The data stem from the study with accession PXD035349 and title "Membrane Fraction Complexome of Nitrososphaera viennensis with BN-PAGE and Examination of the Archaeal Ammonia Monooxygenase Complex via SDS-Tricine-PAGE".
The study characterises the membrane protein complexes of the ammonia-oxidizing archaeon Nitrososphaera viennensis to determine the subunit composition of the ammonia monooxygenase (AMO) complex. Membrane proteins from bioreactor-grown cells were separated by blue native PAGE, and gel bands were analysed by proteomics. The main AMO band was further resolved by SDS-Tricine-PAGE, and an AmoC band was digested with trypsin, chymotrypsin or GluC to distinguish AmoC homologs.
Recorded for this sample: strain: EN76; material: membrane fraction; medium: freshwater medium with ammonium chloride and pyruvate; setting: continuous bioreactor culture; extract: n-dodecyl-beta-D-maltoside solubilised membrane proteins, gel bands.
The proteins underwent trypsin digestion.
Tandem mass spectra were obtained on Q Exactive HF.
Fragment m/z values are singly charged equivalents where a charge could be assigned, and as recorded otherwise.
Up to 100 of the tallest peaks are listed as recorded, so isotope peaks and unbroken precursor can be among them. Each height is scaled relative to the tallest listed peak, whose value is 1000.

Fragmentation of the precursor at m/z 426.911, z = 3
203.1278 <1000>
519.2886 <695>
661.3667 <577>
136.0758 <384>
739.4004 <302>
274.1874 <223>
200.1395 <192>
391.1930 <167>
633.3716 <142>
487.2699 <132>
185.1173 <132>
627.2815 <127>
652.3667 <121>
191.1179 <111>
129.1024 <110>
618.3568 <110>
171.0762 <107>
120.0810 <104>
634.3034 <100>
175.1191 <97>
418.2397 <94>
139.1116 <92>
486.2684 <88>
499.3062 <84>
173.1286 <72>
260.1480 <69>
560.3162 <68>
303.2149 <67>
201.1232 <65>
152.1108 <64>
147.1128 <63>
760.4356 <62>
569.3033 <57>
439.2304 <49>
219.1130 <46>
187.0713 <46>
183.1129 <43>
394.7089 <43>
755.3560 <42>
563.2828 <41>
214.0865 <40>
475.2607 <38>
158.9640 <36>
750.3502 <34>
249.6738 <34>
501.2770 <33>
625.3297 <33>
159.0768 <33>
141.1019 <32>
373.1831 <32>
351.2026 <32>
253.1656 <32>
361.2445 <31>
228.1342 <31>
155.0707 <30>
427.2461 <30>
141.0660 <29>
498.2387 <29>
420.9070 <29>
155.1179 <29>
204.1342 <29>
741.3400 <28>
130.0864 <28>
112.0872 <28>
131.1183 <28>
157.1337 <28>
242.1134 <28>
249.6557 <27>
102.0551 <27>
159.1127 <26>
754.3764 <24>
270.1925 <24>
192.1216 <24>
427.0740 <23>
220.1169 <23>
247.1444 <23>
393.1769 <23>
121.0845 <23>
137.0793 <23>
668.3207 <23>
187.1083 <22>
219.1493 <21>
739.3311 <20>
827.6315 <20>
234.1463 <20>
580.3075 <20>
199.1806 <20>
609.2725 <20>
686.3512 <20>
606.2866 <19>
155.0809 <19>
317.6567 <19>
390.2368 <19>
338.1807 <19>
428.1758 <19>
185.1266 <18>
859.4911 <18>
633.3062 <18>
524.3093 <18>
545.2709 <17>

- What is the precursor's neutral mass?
  1277.711 Da, calculated as (m/z − 1.00728) × 3.

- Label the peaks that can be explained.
  147.1128,y1
303.2149,y2
152.1108,y2^2
418.2397,y3
519.2886,y4
260.1480,y4^2
618.3568,y5
270.1925,b2
249.6557,b4^2
661.3667,b5
760.4356,b6
129.1024,y1-H2O
130.0864,y1-NH3
501.2770,y4-H2O
253.1656,b2-NH3
633.3716,a5
420.9070,parent-H2O^3
373.1831,TDR internal
112.0872,immonium R-NH3
136.0758,immonium Y
137.0793,immonium Y 13C

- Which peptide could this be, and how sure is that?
  IRLDYVTDRK - 99%

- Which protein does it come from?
  Multifunctional fusion protein (rpoA, A0A060HJ87), residues 442 to 451.